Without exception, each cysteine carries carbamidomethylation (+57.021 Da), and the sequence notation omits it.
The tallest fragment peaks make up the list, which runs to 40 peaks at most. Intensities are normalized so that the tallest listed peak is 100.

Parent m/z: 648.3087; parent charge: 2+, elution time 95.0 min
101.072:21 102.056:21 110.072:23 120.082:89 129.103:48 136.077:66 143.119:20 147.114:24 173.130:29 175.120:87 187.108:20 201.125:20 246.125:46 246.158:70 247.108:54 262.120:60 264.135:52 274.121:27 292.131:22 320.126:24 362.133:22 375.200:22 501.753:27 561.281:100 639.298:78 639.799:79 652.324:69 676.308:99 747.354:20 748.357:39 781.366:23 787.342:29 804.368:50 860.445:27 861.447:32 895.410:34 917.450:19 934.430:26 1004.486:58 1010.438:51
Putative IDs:
* QYSLQN(+0.98)WEAR (99%)
Calculated monoisotopic mass: 1294.5942 Da
Error: +6.7 ppm
Explained intensity: 56%
Bonds covered: 8 of 9
Protein: Glutathione synthetase (GSS, P48637)
Taxon: Homo sapiens
Order not fixed by the main ion series: Q1-Y2
Peak annotations: {"y1 +R": 175.12, "y2 +A": 246.16, "y3 +E": 375.20, "y4 +W": 561.28, "y5 +N(+0.98)": 676.31, "y6 +Q": 804.37, "y7 +L": 917.45, "y8 +S": 1004.49, "b2 +QY": 292.13, "y6-NH3": 787.34, "b2-H2O": 274.12, "b3-NH3": 362.13, "a1": 101.07, "a2": 264.14, "precursor-H2O^2": 639.30, "precursor-NH3^2": 639.80, "internal SL-CO": 173.13, "internal SL": 201.13, "imm E": 102.06, "imm Y": 136.08}

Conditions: Sample species: Homo sapiens. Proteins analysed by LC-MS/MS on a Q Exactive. enzyme=trypsin. For these spectra the fragmentation method was HCD.